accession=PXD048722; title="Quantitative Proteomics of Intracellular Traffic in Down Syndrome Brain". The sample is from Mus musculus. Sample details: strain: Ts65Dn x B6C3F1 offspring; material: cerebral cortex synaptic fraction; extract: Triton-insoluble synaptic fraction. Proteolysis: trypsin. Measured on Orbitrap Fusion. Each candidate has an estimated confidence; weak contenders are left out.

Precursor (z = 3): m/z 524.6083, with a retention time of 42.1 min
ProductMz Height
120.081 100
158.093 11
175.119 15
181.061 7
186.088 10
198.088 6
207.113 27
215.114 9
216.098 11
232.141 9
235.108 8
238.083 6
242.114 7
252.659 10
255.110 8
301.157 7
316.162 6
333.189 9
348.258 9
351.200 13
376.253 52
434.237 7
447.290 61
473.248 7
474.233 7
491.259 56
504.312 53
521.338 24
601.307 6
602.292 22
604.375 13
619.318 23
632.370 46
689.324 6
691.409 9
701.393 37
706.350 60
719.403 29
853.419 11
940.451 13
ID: [TMTpro]-AAGQSFSQGTTGR (99%)
Modified residues: a TMTpro tag on the N-terminus | Elemental formula: C59[13C]7H107N19[15N]2O23 | Monoisotopic mass: 1570.8024 Da | Precursor error: +0.4 ppm | Matched intensity: 91% | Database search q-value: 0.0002 | Source protein: Catenin delta-2 (Ctnnd2, O35927) | Species: Mus musculus | Observed mass: 1570.803 Da | Order not fixed by the main ion series: none
Fragment matches: y(1) = 175.12, y(2) = 232.14, y(3) = 333.19, y(4) = 434.24, y(5) = 491.26, y(6) = 619.32, y(7) = 706.35, y(8) = 853.42, y(9) = 940.45, b(1) = 376.25, b(2) = 447.29, b(3) = 504.31, b(4) = 632.37, b(5) = 719.40, y(1)-NH3 = 158.09, y(2)-NH3 = 215.11, y(3)-NH3 = 316.16, y(5)-H2O = 473.25, y(5)-NH3 = 474.23, y(6)-H2O = 601.31, y(6)-NH3 = 602.29, y(6)-H2O++ = 301.16, y(7)-NH3 = 689.32, b(5)-H2O = 701.39, a(1) = 348.26, a(4) = 604.38, a(5) = 691.41, internal GQ = 186.09, internal QS-H2O = 198.09, internal SF-CO = 207.11, internal QS = 216.10, internal SF = 235.11, imm(F) = 120.08